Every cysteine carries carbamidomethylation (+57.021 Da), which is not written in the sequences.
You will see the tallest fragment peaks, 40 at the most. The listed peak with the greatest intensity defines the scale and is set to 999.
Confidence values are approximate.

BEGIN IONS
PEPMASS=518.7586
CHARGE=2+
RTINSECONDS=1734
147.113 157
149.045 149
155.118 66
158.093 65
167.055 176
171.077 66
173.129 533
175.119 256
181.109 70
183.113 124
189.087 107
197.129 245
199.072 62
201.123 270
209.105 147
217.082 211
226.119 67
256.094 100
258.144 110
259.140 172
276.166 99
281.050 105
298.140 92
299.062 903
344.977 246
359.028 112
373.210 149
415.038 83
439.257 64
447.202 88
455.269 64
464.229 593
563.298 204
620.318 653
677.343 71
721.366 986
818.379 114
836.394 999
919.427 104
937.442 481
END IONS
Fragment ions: 175.119 is y1 +R | 276.166 is y2 +T | 464.229 is y4 +GM | 563.298 is y5 +V | 620.318 is y6 +G | 721.366 is y7 +T | 836.394 is y8 +D | 937.442 is y9 +T | 201.123 is b2 +VT | 158.093 is y1-NH3 | 259.140 is y2-NH3 | 447.202 is y4-NH3 | 818.379 is y8-H2O | 919.427 is y9-H2O | 183.113 is b2-H2O | 298.140 is b3-H2O | 173.129 is a2 | 189.087 is internal-TD-CO | 199.072 is internal-TD-H2O | 217.082 is internal-TD | 258.144 is internal-TGV
Candidate: VTDTGVGMTR
Assignment confidence: 99%
Modifications: none
Elemental formula: C41H73N13O16S
Calculated monoisotopic mass: 1035.5019 Da
Intensity explained: 68%
Bond coverage: 8 of 9
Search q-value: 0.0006
Neutral mass: 1035.503 Da
Cleavage: one end was not made by the enzyme
Order taken from the database: G7-M8

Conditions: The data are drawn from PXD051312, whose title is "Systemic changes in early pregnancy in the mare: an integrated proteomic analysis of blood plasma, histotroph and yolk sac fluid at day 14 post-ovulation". Origin (species): Equus caballus. Protease for the digest: trypsin. Precursor fragmentation: HCD.